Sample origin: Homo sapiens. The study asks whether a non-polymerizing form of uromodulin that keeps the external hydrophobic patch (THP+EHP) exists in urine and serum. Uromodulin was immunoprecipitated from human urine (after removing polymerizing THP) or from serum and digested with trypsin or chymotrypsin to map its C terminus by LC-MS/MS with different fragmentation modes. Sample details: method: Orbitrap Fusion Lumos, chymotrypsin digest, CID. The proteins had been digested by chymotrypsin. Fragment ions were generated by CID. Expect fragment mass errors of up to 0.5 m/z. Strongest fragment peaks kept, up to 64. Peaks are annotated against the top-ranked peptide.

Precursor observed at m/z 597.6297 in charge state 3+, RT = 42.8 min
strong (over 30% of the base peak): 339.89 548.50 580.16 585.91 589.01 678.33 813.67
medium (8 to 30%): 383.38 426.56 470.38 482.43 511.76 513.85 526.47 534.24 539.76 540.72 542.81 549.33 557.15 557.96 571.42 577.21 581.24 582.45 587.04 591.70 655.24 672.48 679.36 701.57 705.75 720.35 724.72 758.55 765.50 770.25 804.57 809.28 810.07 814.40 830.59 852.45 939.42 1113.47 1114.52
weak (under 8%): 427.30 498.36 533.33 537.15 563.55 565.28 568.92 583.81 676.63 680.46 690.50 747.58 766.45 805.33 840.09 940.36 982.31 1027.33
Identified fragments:
678.33 → y6
339.89 → y6++
765.50 → y7
383.38 → y7++
852.45 → y8
426.56 → y8++
511.76 → y10++
939.42 → b9
470.38 → b9++
1113.47 → b11
557.15 → b11++
655.24 → b13++
705.75 → b14++
813.67 → b16++
548.50 → b11-H2O++
804.57 → b16-H2O++
513.85 → b10++ or b15+++
809.28 → y15++ or b8-NH3
591.70 → parent-H2O+++
679.36 → y6 M+1
940.36 → b9 M+1
1114.52 → b11 M+1
Hits: {"ACEVTHQGLSSPVTKSF": "near certain"}
Error: +0.2 ppm
Measured neutral mass: 1789.867 Da
Residues the ladder does not order: A1-Q7, G8-L9, P12-V13, K15-S16